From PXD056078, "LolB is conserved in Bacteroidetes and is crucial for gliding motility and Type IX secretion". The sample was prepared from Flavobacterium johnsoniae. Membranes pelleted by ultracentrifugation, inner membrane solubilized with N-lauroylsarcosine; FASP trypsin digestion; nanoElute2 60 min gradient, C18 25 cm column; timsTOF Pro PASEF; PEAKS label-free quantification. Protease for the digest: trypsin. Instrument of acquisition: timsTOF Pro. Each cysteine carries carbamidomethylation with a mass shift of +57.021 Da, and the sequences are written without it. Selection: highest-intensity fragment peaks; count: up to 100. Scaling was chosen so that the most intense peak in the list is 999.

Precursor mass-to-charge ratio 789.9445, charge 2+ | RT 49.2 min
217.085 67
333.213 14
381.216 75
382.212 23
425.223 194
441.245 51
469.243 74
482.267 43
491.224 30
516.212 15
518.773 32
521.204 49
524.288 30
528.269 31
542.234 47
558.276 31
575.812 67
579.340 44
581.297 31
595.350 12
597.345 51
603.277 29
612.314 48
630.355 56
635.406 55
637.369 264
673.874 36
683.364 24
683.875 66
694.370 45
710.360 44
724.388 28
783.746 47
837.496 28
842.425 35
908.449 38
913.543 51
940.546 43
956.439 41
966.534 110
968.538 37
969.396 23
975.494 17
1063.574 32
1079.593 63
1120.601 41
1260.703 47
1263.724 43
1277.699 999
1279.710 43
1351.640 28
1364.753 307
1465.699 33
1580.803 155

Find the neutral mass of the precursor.
The m/z less the proton mass (1.00728), all multiplied by 2, is 1577.874 Da.

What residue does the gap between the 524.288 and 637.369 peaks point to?
The gap comes to 113.081. The residue that fits is leucine or isoleucine (L/I), residue mass 113.084.

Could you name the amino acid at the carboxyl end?
The residue is arginine (R).

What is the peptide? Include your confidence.
TLSPTIESIIVSYR
Estimated confidence: 0.99

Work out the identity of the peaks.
{"217.085": "internal ES", "381.216": "b4-18", "425.223": "y3", "482.267": "b5-18", "524.288": "y4", "528.269": "internal PTIES", "595.350": "b6-18", "630.355": "y11-18(2+)", "637.369": "y5", "673.874": "y12-18(2+)", "724.388": "b7-18", "837.496": "y7", "966.534": "y8", "1079.593": "y9", "1260.703": "y11-17", "1277.699": "y11", "1364.753": "y12"}

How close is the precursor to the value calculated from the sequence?
With a calculated m/z of 789.9405, the error comes to +5.0 ppm.